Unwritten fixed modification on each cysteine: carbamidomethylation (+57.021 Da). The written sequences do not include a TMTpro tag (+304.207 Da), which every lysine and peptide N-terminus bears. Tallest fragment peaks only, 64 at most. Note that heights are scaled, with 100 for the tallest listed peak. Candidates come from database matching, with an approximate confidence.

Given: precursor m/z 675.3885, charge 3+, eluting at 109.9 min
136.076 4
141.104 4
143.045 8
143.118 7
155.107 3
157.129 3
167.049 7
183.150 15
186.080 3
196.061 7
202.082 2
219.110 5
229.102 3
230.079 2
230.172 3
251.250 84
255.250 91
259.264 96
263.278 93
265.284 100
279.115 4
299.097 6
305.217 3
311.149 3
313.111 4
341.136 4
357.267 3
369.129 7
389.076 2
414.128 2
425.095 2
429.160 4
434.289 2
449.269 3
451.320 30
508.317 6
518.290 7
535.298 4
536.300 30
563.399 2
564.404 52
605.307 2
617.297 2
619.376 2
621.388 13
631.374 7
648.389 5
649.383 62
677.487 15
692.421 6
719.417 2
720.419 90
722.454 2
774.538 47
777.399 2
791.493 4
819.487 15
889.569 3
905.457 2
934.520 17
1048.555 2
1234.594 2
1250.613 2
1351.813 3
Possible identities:
1. SGSLAVDNSDPILK (confident)
Mods: only the fixed ones
Molecular formula: C76[13C]14H152N18[15N]4O29
Precursor error: -0.5 ppm
Explained intensity: 40%
Bonds covered: 12 of 13
From protein: Glycogen debranching enzyme (Agl, A0A9J7F591)
Residues: 876-889
Species: Cricetulus griseus
Order taken from the database: S1-G2
Annotated peaks: 434.289: y1-NH3, 449.269: b2, 451.320: y1, 518.290: b3-H2O, 536.300: b3, 564.404: y2, 621.388: a4, 631.374: b4-H2O, 649.383: b4, 677.487: y3, 692.421: a5, 720.419: b5, 774.538: y4, 791.493: a6, 819.487: b6, 889.569: y5, 934.520: b7, 1048.555: b8, 1250.613: b10

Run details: Species: Cricetulus griseus. Sample conditions: run type: fraction series; strain: CHO-K1 GS; material: cells; extract: tryptic peptides, high pH reversed-phase fraction; fraction: fraction 2. Proteolysis: trypsin. Tandem mass spectra were obtained on timsTOF Pro.